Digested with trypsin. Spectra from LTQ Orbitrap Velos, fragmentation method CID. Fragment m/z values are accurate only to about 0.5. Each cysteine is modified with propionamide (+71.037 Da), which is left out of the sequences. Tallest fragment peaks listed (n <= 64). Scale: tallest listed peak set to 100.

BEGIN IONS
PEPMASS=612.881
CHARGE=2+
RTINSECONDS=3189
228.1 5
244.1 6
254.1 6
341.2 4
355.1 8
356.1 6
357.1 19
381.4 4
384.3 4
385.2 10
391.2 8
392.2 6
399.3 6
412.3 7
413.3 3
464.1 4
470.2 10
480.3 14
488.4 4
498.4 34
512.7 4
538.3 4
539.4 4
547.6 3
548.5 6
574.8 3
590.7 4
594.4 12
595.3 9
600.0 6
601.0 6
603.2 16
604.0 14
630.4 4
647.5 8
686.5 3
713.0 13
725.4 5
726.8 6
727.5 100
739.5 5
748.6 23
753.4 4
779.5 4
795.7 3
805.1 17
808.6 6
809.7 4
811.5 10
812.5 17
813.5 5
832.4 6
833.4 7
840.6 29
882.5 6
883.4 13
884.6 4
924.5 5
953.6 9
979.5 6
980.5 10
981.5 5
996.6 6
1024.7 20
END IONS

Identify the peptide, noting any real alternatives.
VTALLPAIVAEK, secure

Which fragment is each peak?
244.1 is a3+, 254.1 is b3-H2O+, 385.2 is b4+, 480.3 is b5-H2O+, 498.4 is b5+, 630.4 is y6+, 727.5 is y7+, 779.5 is b8+, 840.6 is y8+, 953.6 is y9+, 1024.7 is y10+

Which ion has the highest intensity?
The peak at m/z 727.5 comes from y7+, that is, the last 7 residues (PAIVAEK), charge 1+.